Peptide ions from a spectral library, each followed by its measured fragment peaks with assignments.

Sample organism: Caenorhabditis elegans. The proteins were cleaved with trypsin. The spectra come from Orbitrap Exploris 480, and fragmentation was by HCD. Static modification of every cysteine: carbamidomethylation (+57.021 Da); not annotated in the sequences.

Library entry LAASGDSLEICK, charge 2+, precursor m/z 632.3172
120.081 12
129.102 21 y1-18
130.086 12 y1-17
133.042 10 immonium C(cam)
133.061 8
136.075 16
143.081 8 int(AA)
147.112 24 y1
157.133 73 a2
159.076 25 int(AS)
173.129 9 int(SL-28)
175.119 20
185.127 100 b2
187.143 33
197.128 11
199.179 51
201.124 11 int(SL)
213.086 17
215.139 12 int(LE-28)
227.174 26
231.097 8
243.133 11 int(LE)
253.166 10
256.164 18 b3
288.133 16
298.120 14
307.142 75 y2
316.125 18
356.219 12 int(LEI)
397.188 10
420.225 17 y3
485.720 31
486.221 68
498.288 12
531.254 10 y4-18
549.269 17 y4
573.296 8
574.305 8
592.263 19
609.815 12
666.289 9
730.386 8
731.342 11
749.384 24 y6
780.324 38
795.333 15
843.482 11
844.419 12
851.364 56
864.409 17 y7
873.397 10
874.400 12
908.424 14
921.436 43 y8
950.428 29
958.493 52
971.441 8
973.470 26
1008.462 55 y9
1037.452 26
1038.474 11
1048.519 10
1079.496 76 y10
1150.540 24 y11
Est. probability: 99%

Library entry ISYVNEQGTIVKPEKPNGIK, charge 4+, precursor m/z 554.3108
120.080 18
129.102 49 y1-18
130.086 15 y1-17
136.075 100 immonium Y
147.112 29 y1
173.127 20 a2
175.118 5
201.122 22 b2
214.118 5 int(VN)
216.098 6 int(NE-28)
218.149 33
223.107 33 int(SY-28)
226.082 5 int(NE-18)
235.143 25 int(YV-28)
240.097 6
244.092 8 int(NE)
251.101 18 int(SY)
254.149 6
263.139 6 int(YV)
293.112 5
294.116 7
331.234 8
346.175 11 b3-18
364.185 5 b3
424.741 5
433.744 6
435.258 5
441.755 12 y8(2+)
505.803 6 y9(2+)
528.310 6 y5
544.785 6
546.760 9
573.392 5
611.880 8 y11(2+)
662.259 10
662.393 7 y12(2+)
662.907 5
663.260 11
690.910 31 y13(2+)
702.423 8
703.426 11
738.409 12
746.431 10 y14-17(2+)
754.932 15 y14(2+)
755.445 16
775.341 14
776.341 15
810.457 6 y15-18(2+)
819.464 12 y15(2+)
832.417 7
864.485 6 y8-18
865.478 8 y8-17
866.486 10
867.481 10 y16-18(2+)
867.970 9 y16-17(2+)
876.484 33 y16(2+)
882.499 37 y8
889.435 9
917.506 7 y17-17(2+)
923.486 7
926.016 11 y17(2+)
960.474 5
1010.600 11 y9
1109.658 8 y10
Est. probability: 99%

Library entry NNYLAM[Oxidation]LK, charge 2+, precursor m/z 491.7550
129.102 12 y1-18
130.086 5 y1-17
136.075 42 immonium Y
142.060 7
147.112 12 y1
167.044 6
170.056 5
184.070 41
195.039 17
201.097 14 a2
202.053 3
212.065 45 b2-17
219.079 5 int(AM[Oxidation])
229.092 66 b2
233.132 3
249.156 7
250.117 10 int(NY-28)
260.196 18 y2
278.112 4 int(NY)
288.096 9
313.082 6
316.091 8
330.106 15
332.163 13 int(LAM[Oxidation])
333.118 3
343.234 8 y3-64
347.132 10
348.192 4 int(YLA)
358.102 14
364.160 3 a3
375.129 18 b3-17
392.153 18 b3
401.182 4
407.230 19 y3
414.268 28 y4-64
417.704 12
426.164 4
442.210 4
442.729 5
443.195 5
445.212 6
451.240 4
460.214 7
466.215 5
474.726 12
478.266 100 y4
482.746 3 precursor-18(2+)
483.238 10 precursor-17(2+)
495.226 5 int(YLAM[Oxidation])
527.352 33 y5-64
542.222 3
591.350 76 y5
601.335 3
690.416 35 y6-64
741.352 3
754.413 50 y6
787.431 6
797.421 3
804.456 3 y7-64
814.442 6
851.426 7 y7-17
861.417 12
868.460 5 y7
878.439 12
Est. probability: 99%